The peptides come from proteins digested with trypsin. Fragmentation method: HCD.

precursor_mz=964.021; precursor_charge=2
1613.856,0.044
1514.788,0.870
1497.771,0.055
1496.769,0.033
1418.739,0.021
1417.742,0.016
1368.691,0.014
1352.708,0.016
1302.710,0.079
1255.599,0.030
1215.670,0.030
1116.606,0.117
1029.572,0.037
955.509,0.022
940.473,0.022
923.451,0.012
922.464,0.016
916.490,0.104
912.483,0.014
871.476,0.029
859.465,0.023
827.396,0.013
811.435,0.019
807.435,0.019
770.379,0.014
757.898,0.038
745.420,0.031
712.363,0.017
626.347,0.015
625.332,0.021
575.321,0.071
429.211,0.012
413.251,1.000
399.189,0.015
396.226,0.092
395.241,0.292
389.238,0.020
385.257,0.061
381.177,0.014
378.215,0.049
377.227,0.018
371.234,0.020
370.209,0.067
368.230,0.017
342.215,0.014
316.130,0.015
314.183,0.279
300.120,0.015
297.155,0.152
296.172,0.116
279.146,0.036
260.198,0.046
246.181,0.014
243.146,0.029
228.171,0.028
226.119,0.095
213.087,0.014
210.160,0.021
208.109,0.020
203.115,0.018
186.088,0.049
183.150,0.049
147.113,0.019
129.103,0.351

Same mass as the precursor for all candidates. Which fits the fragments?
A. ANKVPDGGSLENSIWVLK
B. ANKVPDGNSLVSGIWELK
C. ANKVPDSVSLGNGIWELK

The answer is ANKVPDSVSLGNGIWELK, option C.

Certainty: 99%
Marked peaks: {"y1": 147.11, "y2": 260.20, "y3": 389.24, "y4": 575.32, "y6": 745.42, "y7": 859.47, "y8": 916.49, "y9": 1029.57, "y10": 1116.61, "y11": 1215.67, "y12": 1302.71, "y13": 1417.74, "y14": 1514.79, "y14++": 757.90, "y15": 1613.86, "y15++": 807.44, "y16++": 871.48, "b2": 186.09, "b3": 314.18, "b4": 413.25, "b6": 625.33, "b7": 712.36, "b8": 811.44, "b14": 1352.71, "y1-H2O": 129.10, "y3-H2O": 371.23, "y14-H2O": 1496.77, "y14-NH3": 1497.77, "b3-H2O": 296.17, "b3-NH3": 297.16, "b4-H2O": 395.24, "b4-NH3": 396.23, "a4": 385.26, "precursor-NH3++": 955.51, "internal-PD": 213.09, "internal-KV": 228.17, "internal-NK": 243.15, "internal-PDS": 300.12, "internal-WE": 316.13, "internal-NKV": 342.22, "internal-VPDS": 399.19, "internal-IWE": 429.21, "y13 M+1": 1418.74}